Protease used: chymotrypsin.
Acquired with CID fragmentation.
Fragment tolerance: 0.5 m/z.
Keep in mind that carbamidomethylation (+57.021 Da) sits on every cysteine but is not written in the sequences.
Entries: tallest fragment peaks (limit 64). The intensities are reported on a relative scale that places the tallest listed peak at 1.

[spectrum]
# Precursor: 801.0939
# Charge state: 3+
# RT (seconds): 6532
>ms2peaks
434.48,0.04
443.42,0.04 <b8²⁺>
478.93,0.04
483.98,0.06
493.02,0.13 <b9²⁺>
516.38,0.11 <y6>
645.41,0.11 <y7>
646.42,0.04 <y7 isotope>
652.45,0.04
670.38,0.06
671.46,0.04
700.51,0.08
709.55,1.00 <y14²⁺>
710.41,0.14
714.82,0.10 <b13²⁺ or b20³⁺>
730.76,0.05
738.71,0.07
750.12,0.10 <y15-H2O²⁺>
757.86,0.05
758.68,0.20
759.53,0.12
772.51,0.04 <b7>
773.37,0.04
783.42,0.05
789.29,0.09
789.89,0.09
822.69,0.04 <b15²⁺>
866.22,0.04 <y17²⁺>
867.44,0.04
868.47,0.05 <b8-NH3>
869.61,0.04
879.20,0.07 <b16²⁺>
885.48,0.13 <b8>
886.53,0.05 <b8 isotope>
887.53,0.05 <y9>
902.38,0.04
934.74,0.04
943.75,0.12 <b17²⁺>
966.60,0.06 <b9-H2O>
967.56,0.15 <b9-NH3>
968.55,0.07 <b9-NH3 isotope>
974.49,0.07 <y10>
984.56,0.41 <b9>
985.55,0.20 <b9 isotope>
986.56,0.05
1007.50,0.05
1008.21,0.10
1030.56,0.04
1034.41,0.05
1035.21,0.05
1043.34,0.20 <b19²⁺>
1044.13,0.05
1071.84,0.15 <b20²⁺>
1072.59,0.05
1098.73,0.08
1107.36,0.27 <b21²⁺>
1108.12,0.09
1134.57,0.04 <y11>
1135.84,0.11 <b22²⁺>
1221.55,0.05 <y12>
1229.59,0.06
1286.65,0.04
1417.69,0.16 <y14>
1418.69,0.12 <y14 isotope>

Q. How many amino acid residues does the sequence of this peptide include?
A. Residue count: 23.

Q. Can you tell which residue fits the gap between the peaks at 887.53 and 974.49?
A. gap=86.96; residue=serine (S); residue mass=87.03

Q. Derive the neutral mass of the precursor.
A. Applying (m/z − 1.00728) × 3 yields 2400.260 Da.

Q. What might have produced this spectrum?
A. QKLSDVTLVPVSCSELEKAGAGL [secure]

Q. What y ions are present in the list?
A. y6, y7, y9, y10, y11, y12, y14 and y17.